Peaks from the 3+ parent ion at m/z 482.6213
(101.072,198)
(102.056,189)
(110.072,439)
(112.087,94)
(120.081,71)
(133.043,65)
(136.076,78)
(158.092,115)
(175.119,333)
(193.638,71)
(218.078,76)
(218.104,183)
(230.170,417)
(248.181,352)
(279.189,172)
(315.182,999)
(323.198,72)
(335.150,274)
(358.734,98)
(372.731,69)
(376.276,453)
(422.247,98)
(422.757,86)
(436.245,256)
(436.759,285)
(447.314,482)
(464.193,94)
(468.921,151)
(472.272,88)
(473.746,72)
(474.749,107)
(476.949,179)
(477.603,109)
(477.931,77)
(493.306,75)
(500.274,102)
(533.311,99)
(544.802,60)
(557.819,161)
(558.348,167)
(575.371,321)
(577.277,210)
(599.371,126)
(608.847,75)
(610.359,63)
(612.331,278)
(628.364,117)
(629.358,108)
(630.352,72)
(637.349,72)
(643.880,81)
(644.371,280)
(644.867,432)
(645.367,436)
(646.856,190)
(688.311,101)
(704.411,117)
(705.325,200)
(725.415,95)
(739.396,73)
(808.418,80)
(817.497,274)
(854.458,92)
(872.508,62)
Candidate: [+229.1629]-RQDLEQAK[+229.1629]
Confidence in the match: 99%
Chemical formula: C56[13C]8H110N16[15N]2O19 | Calculated mass: 1444.8404 Da | Matched intensity: 42% | Cleavages seen: 6 of 7 | Source protein: Coiled-coil and C2 domain-containing protein 1B (Cc2d1b, Q5FVK6) | Organism: Rattus norvegicus | Observed mass: 1444.842 Da | Stretches of unproven order: Q2-D3
Labelled peaks:
(101.072,198) "immonium Q"
(102.056,189) "immonium E"
(110.072,439) "?"
(112.087,94) "immonium R-NH3"
(120.081,71) "?"
(133.043,65) "?"
(136.076,78) "?"
(158.092,115) "?"
(175.119,333) "?"
(193.638,71) "b1++"
(218.078,76) "?"
(218.104,183) "?"
(230.170,417) "whole tag"
(248.181,352) "?"
(279.189,172) "?"
(315.182,999) "b3++"
(323.198,72) "?"
(335.150,274) "?"
(358.734,98) "?"
(372.731,69) "?"
(376.276,453) "y1+"
(422.247,98) "?"
(422.757,86) "?"
(436.245,256) "b5++"
(436.759,285) "?"
(447.314,482) "y2+"
(464.193,94) "?"
(468.921,151) "?"
(472.272,88) "?"
(473.746,72) "?"
(474.749,107) "?"
(476.949,179) "precursor-NH3+++"
(477.603,109) "?"
(477.931,77) "?"
(493.306,75) "?"
(500.274,102) "b6++"
(533.311,99) "?"
(544.802,60) "?"
(557.819,161) "?"
(558.348,167) "y3-NH3+"
(575.371,321) "y3+"
(577.277,210) "?"
(599.371,126) "?"
(608.847,75) "?"
(610.359,63) "?"
(612.331,278) "b3-NH3+"
(628.364,117) "?"
(629.358,108) "b3+"
(630.352,72) "?"
(637.349,72) "?"
(643.880,81) "?"
(644.371,280) "?"
(644.867,432) "?"
(645.367,436) "?"
(646.856,190) "?"
(688.311,101) "?"
(704.411,117) "y4+"
(705.325,200) "?"
(725.415,95) "b4-NH3+"
(739.396,73) "?"
(808.418,80) "?"
(817.497,274) "y5+"
(854.458,92) "b5-NH3+"
(872.508,62) "?"

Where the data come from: Biological source: Rattus norvegicus. Experimental condition: material: adenohypophysis; multiplexed conditions: negative control and GnRH (gonadorelin) treated. The digesting enzyme was trypsin. Instrument used: Q Exactive HF. Fragmentation used: HCD.